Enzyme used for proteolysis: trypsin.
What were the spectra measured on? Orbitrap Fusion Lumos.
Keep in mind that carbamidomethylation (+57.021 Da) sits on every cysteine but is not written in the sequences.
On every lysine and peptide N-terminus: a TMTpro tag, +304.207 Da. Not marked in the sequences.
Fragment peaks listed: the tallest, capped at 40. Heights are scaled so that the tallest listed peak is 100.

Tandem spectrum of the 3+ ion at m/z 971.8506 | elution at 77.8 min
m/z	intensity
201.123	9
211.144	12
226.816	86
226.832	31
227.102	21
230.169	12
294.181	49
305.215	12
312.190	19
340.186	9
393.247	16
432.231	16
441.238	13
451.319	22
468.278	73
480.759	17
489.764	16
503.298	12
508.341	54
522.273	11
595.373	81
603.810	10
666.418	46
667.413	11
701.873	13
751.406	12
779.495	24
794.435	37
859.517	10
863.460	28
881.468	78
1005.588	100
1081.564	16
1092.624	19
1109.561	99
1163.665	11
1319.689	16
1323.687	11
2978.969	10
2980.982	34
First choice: YPTQSPMPLTVACASPELASGK (prob. 0.99)
Molecular formula: C116[13C]14H211N27[15N]4O39S2
Calculated mass: 2912.5273 Da
Precursor error: +0.9 ppm
Neutral mass: 2912.530 Da
Order taken from the database: P2-Q4, P6-M7, P8-L9, T10-A12, P16-E17, L18-A19
Peak annotations: 201.123: internal TV, 211.144: internal PL, 227.102: internal PE, 294.181: internal PLT-H2O, 305.215: whole tag, 312.190: internal PLT, 340.186: internal PEL, 451.319: y1, 468.278: b1, 503.298: y7^2, 508.341: y2, 595.373: y3, 779.495: y5, 794.435: b4, 863.460: b5-H2O, 881.468: b5, 1005.588: y7, 1081.564: a7, 1092.624: y8, 1109.561: b7, 1163.665: y9, 1319.689: b9, 1323.687: y10